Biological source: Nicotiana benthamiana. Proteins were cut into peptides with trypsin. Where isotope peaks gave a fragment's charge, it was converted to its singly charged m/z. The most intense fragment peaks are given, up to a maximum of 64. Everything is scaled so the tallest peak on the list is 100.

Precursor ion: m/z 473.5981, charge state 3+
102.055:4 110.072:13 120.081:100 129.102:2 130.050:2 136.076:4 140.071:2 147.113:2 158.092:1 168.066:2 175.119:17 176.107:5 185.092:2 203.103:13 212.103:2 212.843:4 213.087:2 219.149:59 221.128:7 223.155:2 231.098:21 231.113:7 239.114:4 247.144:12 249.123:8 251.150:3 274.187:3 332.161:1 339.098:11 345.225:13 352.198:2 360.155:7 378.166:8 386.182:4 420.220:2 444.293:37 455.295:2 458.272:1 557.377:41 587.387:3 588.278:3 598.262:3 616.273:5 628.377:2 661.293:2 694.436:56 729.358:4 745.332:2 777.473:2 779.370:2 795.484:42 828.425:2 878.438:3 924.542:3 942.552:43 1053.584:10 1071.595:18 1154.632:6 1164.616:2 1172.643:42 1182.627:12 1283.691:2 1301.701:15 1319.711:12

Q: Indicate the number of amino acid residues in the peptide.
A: Residues: 12.

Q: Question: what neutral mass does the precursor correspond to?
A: The neutral mass is 1417.772 Da, from (m/z − 1.00728) × 3.

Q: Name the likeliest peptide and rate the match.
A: VFTEFTHIVAVR - firm, 99%

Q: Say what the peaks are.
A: 120.081 (F immonium) | 219.149 (a2) | 694.436 (y6) | 942.552 (y8) | 1172.643 (y10) | 795.484 (y7) | 557.377 (y5) | 444.293 (y4) | 231.098 (int. TE) | 1071.595 (y9) | 175.119 (y1) | 1301.701 (y11-H2O) | 345.225 (y3) | 110.072 (H immonium) | 203.103 (int. TE-CO) | 247.144 (b2) | 1319.711 (y11) | 1053.584 (y9-H2O) | 378.166 (int. FTE) | 249.123 (int. FT) | 231.113 (int. FT-H2O) | 221.128 (int. FT-CO) | 360.155 (int. FTE-H2O) | 1154.632 (y10-H2O) | 239.114 (int. TH) | 102.055 (E immonium) | 386.182 (int. FTH) | 924.542 (y8-H2O) | 251.150 (int. HI) | 274.187 (y2) | 213.087 (int. TE-H2O) | 223.155 (int. HI-CO) | 352.198 (int. THI) | 777.473 (y7-H2O) | 158.092 (y1-NH3)

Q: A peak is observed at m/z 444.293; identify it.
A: m/z 444.293 represents y4, namely the last 4 residues (VAVR), charge 1+.

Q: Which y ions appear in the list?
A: y1, y2, y3, y4, y5, y6, y7, y8, y9, y10 and y11.

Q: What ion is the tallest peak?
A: m/z 120.081 corresponds to F immonium, i.e. the immonium ion of phenylalanine.

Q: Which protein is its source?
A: Peptidyl-prolyl cis-trans isomerase CYP65 (LOC104249900, A0A1U7YKW9, Nicotiana sylvestris), residues 109 to 120 (not unique: other genes encoding it, 2).